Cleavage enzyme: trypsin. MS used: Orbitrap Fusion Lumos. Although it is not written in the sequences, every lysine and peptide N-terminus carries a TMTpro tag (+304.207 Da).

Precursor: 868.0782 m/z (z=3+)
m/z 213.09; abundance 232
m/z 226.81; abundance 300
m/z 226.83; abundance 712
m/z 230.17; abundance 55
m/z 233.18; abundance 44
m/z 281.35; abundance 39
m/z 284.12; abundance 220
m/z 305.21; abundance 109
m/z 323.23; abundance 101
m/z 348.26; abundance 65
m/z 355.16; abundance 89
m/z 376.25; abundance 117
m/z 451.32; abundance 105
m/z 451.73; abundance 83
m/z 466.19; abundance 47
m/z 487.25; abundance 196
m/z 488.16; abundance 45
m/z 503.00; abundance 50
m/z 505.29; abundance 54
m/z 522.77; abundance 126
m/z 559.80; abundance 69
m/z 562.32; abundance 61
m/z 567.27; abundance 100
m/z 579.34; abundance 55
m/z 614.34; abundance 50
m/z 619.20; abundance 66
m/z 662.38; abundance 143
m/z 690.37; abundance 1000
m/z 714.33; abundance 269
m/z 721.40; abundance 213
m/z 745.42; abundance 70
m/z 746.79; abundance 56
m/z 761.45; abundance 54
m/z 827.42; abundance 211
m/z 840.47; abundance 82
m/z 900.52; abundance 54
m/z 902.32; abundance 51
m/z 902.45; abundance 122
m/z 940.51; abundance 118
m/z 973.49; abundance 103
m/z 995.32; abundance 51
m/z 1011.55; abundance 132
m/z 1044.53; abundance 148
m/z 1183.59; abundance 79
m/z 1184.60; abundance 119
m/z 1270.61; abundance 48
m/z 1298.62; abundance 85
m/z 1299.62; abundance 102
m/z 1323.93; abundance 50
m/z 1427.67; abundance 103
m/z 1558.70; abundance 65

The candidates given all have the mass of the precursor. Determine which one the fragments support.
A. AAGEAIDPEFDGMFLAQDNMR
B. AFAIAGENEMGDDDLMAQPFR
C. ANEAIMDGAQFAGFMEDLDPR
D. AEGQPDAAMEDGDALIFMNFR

D; AEGQPDAAMEDGDALIFMNFR.

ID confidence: very high
Explained peaks:
m/z 690.37: b(4)
m/z 714.33: y(5)
m/z 213.09: internal PD
m/z 284.12: internal PDA
m/z 827.42: y(6)
m/z 1044.53: b(8)
m/z 662.38: a(4)
m/z 1011.55: y(8)
m/z 902.45: b(6)
m/z 940.51: y(7)
m/z 376.25: b(1)
m/z 305.21: tag ion
m/z 1427.67: y(12)
m/z 973.49: b(7)
m/z 1299.62: y(11) isotope
m/z 567.27: y(4)
m/z 355.16: internal PDAA
m/z 1298.62: y(11)
m/z 1183.59: y(10)
m/z 1558.70: y(13)
m/z 348.26: a(1)
m/z 562.32: b(3)
m/z 505.29: b(2)